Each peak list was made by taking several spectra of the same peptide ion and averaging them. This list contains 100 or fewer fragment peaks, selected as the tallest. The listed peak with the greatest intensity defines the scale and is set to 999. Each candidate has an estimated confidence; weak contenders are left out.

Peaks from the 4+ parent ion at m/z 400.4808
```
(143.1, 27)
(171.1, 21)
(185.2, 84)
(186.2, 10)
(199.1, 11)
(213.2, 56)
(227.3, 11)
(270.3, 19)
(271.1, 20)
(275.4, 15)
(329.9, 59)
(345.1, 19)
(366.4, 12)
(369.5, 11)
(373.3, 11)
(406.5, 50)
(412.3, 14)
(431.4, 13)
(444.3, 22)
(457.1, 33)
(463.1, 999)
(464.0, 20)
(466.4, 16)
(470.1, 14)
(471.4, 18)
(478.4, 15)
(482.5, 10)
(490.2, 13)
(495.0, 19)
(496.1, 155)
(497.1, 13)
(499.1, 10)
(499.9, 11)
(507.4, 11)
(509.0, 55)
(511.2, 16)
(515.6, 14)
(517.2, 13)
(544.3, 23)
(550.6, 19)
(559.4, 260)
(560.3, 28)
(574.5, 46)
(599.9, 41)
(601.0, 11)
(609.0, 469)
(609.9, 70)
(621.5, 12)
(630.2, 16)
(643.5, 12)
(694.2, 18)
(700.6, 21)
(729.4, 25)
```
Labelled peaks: 559.4 y4 | 329.9 y5++ +V | 509.0 y8++ +SRD | 609.0 y10++ +VT | 406.5 y10+++ | 463.1 y12+++ +GI | 496.1 y13+++ +V | 213.2 b2 +LV | 599.9 y10-H2O++ | 185.2 a2 | 560.3 y4 13C
ID: LVGIVTSRDVQFHK (prob. 0.99)
Modifications: none
Molecular formula: C72H119N21O20
Calculated mass: 1597.8940 Da
Bonds covered: 6 of 13
Protein match: Inosine-5'-monophosphate dehydrogenase (gua1, O14344)
Protein positions: 161-174
Taxon: Schizosaccharomyces pombe

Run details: Sample origin: Schizosaccharomyces pombe. These are CID spectra. The fragment scans are low resolution (about ±0.5 m/z).